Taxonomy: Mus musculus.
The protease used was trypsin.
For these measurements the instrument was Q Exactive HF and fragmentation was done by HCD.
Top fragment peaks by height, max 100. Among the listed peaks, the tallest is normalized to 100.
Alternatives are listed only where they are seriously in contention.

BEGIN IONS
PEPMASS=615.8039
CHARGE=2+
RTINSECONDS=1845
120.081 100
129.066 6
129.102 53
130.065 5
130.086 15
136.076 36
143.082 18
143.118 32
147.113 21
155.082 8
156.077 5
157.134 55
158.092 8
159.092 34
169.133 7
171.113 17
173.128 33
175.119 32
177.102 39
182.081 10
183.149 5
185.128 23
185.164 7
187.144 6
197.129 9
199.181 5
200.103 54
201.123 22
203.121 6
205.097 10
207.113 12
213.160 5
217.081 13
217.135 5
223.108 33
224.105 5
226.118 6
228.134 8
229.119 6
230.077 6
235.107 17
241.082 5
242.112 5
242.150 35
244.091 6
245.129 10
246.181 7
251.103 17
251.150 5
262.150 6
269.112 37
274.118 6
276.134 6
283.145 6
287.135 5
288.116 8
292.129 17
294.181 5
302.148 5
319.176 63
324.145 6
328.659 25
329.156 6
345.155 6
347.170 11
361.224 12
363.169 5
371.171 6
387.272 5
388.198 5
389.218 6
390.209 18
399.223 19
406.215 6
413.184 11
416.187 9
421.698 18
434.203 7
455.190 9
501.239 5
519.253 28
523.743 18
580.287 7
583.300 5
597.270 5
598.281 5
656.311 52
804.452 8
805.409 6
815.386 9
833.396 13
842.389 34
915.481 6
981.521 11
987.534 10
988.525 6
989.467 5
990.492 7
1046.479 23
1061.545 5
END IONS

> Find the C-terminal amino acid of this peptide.
Arginine (R).

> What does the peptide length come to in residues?
10 residues.

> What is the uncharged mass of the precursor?
1229.593 Da, which is the difference m/z − 1.00728 multiplied by 2.

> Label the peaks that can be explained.
y1 +R 175.119, y2 +S 262.150, y3 +Q 390.209, y4 +E 519.253, y5 +H 656.311, y5²⁺ 328.659, y6 +W 842.389, y6²⁺ 421.698, y7 +F 989.467, y8 +G 1046.479, y8²⁺ 523.743, y9²⁺ +L 580.287, b2 +AL 185.128, b3 +G 242.150, b4 +F 389.218, y1-NH3 158.092, y4-H2O 501.239, y6-NH3²⁺ 413.184, a2 157.134, a4 361.224, immonium F 120.081, immonium W 159.092

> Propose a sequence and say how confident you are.
ALGFWHEQSR
Match probability: 0.99